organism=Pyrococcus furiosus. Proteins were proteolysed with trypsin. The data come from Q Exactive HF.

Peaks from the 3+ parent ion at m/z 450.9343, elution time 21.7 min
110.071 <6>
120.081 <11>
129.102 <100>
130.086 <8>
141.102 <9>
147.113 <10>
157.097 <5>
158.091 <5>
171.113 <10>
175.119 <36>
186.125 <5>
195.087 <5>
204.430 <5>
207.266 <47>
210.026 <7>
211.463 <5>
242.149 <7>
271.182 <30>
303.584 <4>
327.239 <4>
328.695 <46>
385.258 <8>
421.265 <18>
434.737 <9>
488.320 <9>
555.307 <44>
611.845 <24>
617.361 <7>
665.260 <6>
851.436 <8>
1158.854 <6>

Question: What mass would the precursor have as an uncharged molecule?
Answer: M = (m/z − 1.00728) × 3 = 1349.781 Da.

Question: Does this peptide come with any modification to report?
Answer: No, there is none to report.

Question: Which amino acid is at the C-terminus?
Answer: R = arginine.

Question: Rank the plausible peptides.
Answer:
#1 KLGAIPDDRPIR: 99%

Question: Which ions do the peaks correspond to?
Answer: b3-18(2+) = 141.102, y1-17 = 158.091, internal-LG = 171.113, y1 = 175.119, internal-LGA = 242.149, y4(2+) = 271.182, y5(2+) = 328.695, y3 = 385.258, y7(2+) = 434.737, y10(2+) = 555.307, y11(2+) = 611.845, y7-17 = 851.436

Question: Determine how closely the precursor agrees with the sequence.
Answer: m/z (calc) = 450.9333; error = +2.3 ppm.